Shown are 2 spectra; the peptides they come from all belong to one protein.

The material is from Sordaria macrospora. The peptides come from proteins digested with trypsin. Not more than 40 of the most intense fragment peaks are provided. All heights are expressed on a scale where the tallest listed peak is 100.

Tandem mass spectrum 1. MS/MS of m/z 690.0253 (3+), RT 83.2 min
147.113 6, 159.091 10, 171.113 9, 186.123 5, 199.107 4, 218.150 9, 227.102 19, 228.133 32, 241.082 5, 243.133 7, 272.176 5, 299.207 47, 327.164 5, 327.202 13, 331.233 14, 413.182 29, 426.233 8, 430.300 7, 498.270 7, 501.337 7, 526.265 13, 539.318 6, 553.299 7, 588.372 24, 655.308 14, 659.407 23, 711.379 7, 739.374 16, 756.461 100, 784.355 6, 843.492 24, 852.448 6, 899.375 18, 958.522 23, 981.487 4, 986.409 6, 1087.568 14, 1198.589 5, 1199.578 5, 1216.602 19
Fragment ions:
- y1, 147.113
- y2, 218.150
- y3, 331.233
- y4, 430.300
- y5, 501.337
- y6, 588.372
- y7, 659.407
- y8, 756.461
- y9, 843.492
- y10, 958.522
- y11, 1087.568
- y12, 1216.602
- b2, 171.113
- b3, 228.133
- b4, 327.202
- b6, 553.299
- b7, 739.374
- y12-18, 1198.589
- y12-17, 1199.578
- a4, 299.207
- a7, 711.379
- internal-PE-28, 199.107
- internal-PE, 227.102
- internal-LE, 243.133
- internal-PASA, 327.164
- internal-PEW, 413.182
- internal-PASAV, 426.233
- internal-PEWL, 526.265
- internal-PASAVL, 539.318
- internal-PEWLE, 655.308
- imm W, 159.091
Best match: LGGVPEWLEEDSPASAVLAK
Posterior probability: 99%

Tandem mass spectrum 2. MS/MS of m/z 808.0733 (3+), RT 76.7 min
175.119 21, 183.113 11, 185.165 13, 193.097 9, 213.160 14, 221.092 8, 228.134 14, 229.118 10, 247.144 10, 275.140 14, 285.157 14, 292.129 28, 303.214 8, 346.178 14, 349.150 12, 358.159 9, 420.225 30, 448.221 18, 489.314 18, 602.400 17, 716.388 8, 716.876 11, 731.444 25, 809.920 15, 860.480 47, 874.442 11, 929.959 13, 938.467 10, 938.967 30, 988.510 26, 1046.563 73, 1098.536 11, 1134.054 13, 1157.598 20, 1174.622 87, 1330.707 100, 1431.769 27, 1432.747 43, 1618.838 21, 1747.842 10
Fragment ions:
- y1, 175.119
- y2, 303.214
- y4, 489.314
- y5, 602.400
- y6, 731.444
- y7, 860.480
- y8, 1046.563
- y9, 1174.622
- y11, 1330.707
- y12, 1431.769
- y12(2+), 716.388
- y15(2+), 938.467
- b3, 228.134
- b4, 285.157
- b5, 448.221
- y9-17, 1157.598
- y15-17(2+), 929.959
- a5, 420.225
- internal-GY-28, 193.097
- internal-GY, 221.092
- internal-VE, 229.118
- internal-AGY, 292.129
- internal-VEE, 358.159
Best match: GVAGYVEEWTGVQWEELSVKR
Posterior probability: 99%

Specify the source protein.
Programmed cell death protein 2 C-terminal domain-containing protein (SMACR_06052, A0A8S8ZML0).

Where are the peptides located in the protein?
LGGVPEWLEEDSPASAVLAK (38-57), GVAGYVEEWTGVQWEELSVKR (431-451).

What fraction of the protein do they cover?
41 of 451 residues, which is 9%.